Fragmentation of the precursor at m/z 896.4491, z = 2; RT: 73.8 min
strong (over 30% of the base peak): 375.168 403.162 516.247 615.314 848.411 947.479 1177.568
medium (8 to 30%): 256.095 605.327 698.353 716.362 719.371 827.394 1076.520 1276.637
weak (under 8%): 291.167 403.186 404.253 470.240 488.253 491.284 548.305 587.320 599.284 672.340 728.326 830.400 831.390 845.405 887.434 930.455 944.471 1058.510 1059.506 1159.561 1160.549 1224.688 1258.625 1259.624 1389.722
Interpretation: ESVTVEWIENGDTKGK - strong, 90%
Modified residues: none | Error: +8.4 ppm | Explained intensity: 29% | Bonds covered: 5 of 15 | Source protein: Kinesin-like protein KIF2A (KIF2A, O00139) | Position in protein: 37-52 | Organism: Homo sapiens | Measured neutral mass: 1790.884 Da | Termini: one end was not made by the enzyme | Stretches of unproven order: E1-W7, D12-K16
Identified fragments: 516.247 [internal-TVEW] | 548.305 [y5+] | 587.320 [y6-H2O+] | 605.327 [y6+] | 719.371 [y7+] | 830.400 [y8-H2O+] | 831.390 [b7+] | 848.411 [y8+] | 887.434 [p-H2O++] | 944.471 [b8+]

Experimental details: Organism: Homo sapiens. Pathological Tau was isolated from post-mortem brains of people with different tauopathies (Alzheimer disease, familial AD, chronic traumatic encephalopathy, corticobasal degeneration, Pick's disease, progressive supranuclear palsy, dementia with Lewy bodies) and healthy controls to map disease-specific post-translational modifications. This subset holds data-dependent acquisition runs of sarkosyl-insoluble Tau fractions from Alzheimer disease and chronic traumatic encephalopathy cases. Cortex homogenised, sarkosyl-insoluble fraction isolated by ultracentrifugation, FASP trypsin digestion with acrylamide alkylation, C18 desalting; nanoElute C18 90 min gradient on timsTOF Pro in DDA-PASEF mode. Sample conditions: material: cerebral cortex; clinical group: Alzheimer disease; extract: sarkosyl-insoluble fraction. Proteins were subjected to digestion with trypsin. Which instrument? timsTOF Pro.